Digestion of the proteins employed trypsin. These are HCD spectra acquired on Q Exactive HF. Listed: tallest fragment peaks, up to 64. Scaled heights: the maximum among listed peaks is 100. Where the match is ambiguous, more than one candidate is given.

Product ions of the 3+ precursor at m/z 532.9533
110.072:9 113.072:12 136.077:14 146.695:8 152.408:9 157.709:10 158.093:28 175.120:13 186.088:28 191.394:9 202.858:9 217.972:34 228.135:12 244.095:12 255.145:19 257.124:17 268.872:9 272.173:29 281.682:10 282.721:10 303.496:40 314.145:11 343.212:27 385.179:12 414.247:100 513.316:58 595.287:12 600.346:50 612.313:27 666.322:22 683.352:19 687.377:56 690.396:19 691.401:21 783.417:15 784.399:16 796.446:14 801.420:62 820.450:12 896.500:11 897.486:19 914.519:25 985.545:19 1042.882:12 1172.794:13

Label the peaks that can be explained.
y(1) at 175.120 | y(2) at 272.173 | y(3) at 343.212 | y(4) at 414.247 | y(5) at 513.316 | y(6) at 600.346 | y(7) at 687.377 | y(8) at 801.420 | y(9) at 914.519 | y(10) at 985.545 | b(2) at 186.088 | b(3) at 257.124 | b(4) at 385.179 | b(6) at 612.313 | b(7) at 683.352 | b(8) at 796.446 | y(2)-17 at 255.145 | y(8)-18 at 783.417 | y(8)-17 at 784.399 | y(9)-18 at 896.500 | y(9)-17 at 897.486 | b(6)-17 at 595.287 | b(7)-17 at 666.322 | a(2) at 158.093 | NI internal at 228.135 | AQN internal at 314.145

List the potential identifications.
NAAQNIALNSSVAAPR
Confidence: high
Alternatives: -

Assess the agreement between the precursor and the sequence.
That is an error of +0.1 ppm, since the calculated m/z is 532.9533.

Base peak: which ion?
m/z 414.247 = y(4); the last 4 residues (AAPR), charge 1+.

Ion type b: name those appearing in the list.
b2, b3, b4, b6, b7 and b8.

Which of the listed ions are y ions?
y1, y2, y3, y4, y5, y6, y7, y8, y9 and y10.